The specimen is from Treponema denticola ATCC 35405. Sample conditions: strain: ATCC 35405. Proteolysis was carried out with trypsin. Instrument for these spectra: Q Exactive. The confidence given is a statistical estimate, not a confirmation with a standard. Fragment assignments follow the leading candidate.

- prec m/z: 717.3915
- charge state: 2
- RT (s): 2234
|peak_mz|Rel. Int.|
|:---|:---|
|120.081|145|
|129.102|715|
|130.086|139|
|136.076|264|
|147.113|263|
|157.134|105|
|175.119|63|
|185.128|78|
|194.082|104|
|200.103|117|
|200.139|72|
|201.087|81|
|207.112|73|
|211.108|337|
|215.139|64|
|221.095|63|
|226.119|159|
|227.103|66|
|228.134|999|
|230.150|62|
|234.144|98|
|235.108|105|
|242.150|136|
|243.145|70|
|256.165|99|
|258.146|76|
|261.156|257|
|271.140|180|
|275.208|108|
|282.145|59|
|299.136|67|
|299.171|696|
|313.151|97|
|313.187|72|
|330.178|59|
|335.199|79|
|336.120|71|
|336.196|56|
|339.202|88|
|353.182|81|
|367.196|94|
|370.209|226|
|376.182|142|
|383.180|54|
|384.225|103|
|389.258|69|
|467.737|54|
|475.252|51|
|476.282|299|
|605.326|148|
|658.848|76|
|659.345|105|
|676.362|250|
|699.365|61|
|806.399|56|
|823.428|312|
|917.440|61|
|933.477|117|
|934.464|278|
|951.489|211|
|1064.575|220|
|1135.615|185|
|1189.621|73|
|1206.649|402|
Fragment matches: 147.113 -> y1 | 275.208 -> y2 | 476.282 -> y4 | 605.326 -> y5 | 676.362 -> y6 | 823.428 -> y7 | 951.489 -> y8 | 1064.575 -> y9 | 1135.615 -> y10 | 1206.649 -> y11 | 228.134 -> b2 | 299.171 -> b3 | 370.209 -> b4 | 129.102 -> y1-H2O | 130.086 -> y1-NH3 | 806.399 -> y7-NH3 | 933.477 -> y8-H2O | 934.464 -> y8-NH3 | 467.737 -> y8-NH3++ | 1189.621 -> y11-NH3 | 658.848 -> y12-H2O++ | 211.108 -> b2-NH3 | 282.145 -> b3-NH3 | 353.182 -> b4-NH3 | 200.139 -> a2 | 157.134 -> int AI-CO | 185.128 -> int AI | 200.103 -> int QA | 201.087 -> int AE | 242.150 -> int IQ | 243.145 -> int NK | 256.165 -> int AAI | 271.140 -> int QAA | 313.187 -> int AIQ | 330.178 -> int SNK | 384.225 -> int QAAI | 120.081 -> F immonium | 659.345 -> y12-H2O++ isotope
Peptide call: VQAAIQFAESNKK
Match confidence: 99%
Calculated mass: 1432.7674 Da
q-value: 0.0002
Protein match: Carbamate kinase (arcC, Q73JT3)
Species: Treponema denticola
Measured neutral mass: 1432.768 Da
Order not shown by the fragments: V1-Q2, S10-N11